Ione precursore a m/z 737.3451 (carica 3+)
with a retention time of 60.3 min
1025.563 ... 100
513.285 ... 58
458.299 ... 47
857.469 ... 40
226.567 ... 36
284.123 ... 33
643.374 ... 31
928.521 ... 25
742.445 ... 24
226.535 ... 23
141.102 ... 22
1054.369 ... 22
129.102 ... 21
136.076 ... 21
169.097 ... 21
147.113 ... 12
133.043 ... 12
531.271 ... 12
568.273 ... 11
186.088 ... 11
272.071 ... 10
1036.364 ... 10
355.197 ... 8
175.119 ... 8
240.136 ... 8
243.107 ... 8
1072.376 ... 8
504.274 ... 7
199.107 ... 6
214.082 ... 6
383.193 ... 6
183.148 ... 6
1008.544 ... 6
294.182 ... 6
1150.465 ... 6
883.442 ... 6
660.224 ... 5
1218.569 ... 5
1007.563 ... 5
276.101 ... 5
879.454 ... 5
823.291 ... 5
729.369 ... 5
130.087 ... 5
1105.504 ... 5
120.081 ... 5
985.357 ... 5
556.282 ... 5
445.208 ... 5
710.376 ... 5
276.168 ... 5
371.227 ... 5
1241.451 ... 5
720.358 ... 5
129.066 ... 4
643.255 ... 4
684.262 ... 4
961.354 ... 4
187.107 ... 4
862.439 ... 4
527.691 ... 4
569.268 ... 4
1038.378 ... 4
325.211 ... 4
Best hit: GQGMC(+57.02)GSYSGSIPADVGQPTIK [0.99]
Mods: carbamidomethylation on C5
Error: -0.4 ppm
Intensity explained: 71%
Organism: Fervidobacterium pennivorans
Residues the ladder does not order: G1-Q2, M4-G10, G17-Q18, P19-I21
Peak identities: 1025.563 -> y10 | 513.285 -> y10++ | 458.299 -> y4 | 857.469 -> y8 | 284.123 -> internal PAD | 643.374 -> y6 | 928.521 -> y9 | 742.445 -> y7 | 141.102 -> internal PA-CO | 1054.369 -> b11-H2O | 129.102 -> y1-H2O | 136.076 -> immonium Y | 169.097 -> internal PA | 147.113 -> y1 | 133.043 -> immonium C(cam) | 568.273 -> internal PADVGQ | 186.088 -> b2 | 355.197 -> internal GSIP | 243.107 -> b3 | 1072.376 -> b11 | 504.274 -> y10-H2O++ | 199.107 -> internal PT | 383.193 -> internal PADV | 1008.544 -> y10-NH3 | 660.224 -> b7-H2O | 1007.563 -> y10-H2O | 823.291 -> b8-H2O | 130.087 -> y1-NH3 | 985.357 -> b10

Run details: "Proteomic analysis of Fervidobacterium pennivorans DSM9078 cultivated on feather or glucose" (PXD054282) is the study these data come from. The biological source of the sample is Fervidobacterium pennivorans DSM 9078. Recorded for this sample: strain: DSM 9078; genome: CP003260. Digestion of the proteins employed trypsin. Recorded on Orbitrap Exploris 480.